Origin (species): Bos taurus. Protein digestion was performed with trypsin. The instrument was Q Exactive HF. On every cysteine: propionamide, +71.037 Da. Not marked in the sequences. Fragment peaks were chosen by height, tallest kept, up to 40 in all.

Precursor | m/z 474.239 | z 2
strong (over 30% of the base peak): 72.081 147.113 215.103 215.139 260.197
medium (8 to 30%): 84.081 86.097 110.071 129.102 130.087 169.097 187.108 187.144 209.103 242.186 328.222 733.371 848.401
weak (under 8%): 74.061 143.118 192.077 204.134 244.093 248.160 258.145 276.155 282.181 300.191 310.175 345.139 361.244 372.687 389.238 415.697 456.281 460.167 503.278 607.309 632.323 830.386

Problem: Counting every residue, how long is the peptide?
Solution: The peptide is 8 residues long.

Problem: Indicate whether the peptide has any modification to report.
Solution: The answer is no.

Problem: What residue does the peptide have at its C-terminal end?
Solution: Lysine, written K.

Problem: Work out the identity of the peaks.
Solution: 72.081 [Imm-V]; 74.061 [Imm-T]; 84.081 [Imm-K-NH3]; 86.097 [Imm-L/I]; 129.102 [y1-H2O]; 130.087 [y1-NH3]; 147.113 [y1]; 187.108 [a2]; 215.103 [b2]; 244.093 [int EN]; 258.145 [y2-H2O]; 276.155 [y2]; 345.139 [int TEN]; 389.238 [y3]; 415.697 [y7-H2O++]; 460.167 [int DTEN]; 503.278 [y4]; 632.323 [y5]; 733.371 [y6]; 830.386 [y7-H2O]; 848.401 [y7]

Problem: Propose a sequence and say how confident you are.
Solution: VDTENIEK
Certainty: 99%
Other candidates: none found